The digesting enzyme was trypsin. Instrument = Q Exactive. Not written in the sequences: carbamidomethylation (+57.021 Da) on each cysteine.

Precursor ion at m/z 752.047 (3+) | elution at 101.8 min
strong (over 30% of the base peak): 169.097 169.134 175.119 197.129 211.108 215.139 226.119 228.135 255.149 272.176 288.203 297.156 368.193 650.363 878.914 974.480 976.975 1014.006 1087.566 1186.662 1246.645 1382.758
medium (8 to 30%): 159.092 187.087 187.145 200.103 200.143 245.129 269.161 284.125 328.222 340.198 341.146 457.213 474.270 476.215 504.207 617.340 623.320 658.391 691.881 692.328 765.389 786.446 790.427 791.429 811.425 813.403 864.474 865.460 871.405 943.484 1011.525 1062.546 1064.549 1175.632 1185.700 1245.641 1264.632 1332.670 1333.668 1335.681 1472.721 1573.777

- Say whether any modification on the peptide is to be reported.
  No, there is none to report.

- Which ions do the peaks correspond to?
  175.119 y1
288.203 y2
474.270 y4
658.391 y6
786.446 y7
1064.549 y9
1264.632 y11
1335.681 y12
1472.721 y13
1573.777 y14
1014.006 y18++
228.135 b2
1246.645 y11-H2O
211.108 b2-NH3
765.389 b7-NH3
200.143 a2
341.146 int PEN

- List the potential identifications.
  VQPENLTHAEAFMQALADLR
Match confidence: confident

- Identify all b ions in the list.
  b2.

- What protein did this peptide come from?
  DNA repair protein (MXAN_3572, Q1D6G1), residues 541 to 560.